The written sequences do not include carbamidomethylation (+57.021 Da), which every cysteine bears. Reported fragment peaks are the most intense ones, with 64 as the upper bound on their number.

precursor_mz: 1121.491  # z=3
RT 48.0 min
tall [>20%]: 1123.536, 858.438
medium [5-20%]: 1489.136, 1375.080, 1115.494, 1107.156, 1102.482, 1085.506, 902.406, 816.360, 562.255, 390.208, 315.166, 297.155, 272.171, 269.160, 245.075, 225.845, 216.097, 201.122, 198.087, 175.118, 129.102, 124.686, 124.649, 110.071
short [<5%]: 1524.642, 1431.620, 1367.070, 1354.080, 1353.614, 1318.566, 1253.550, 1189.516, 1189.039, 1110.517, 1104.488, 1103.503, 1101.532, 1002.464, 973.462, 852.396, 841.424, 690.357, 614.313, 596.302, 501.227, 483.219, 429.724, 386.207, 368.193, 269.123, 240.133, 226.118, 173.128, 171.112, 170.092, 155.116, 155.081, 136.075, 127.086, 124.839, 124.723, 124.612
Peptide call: GGTVADLDEQDEETVTAGGK(+43.01)EDEDPAKGDQSR
Assignment confidence: less likely, 35%
Other candidates: none of these [more likely than not, 65%]
Matched peaks:
858.44  y8
390.21  y3
198.09  b3-H2O
216.10  b3
297.16  b4-H2O
562.26  y5
175.12  y1
1115.49  precursor-H2O+++
902.41  y17++
1375.08  y25++
245.08  int DE
1102.48  y31+++
201.12  int TV
1489.14  y27++
315.17  b4
816.36  y15++
173.13  int TV-CO
614.31  b7
368.19  b5-H2O
483.22  b6-H2O
429.72  y8++
1524.64  y28++
596.30  b7-H2O
973.46  y9
1431.62  y26++
501.23  b6
690.36  y6
1002.46  y19++
171.11  int VA

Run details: The sample material stems from Homo sapiens. Sample details: strain: Expi293F; material: purified recombinant PBAF complex bound to acetylated nucleosome; treatment: DSS cross-linking with ADP-BeF3. Digestion: trypsin. Fragmentation was carried out by HCD, with Q Exactive as the instrument.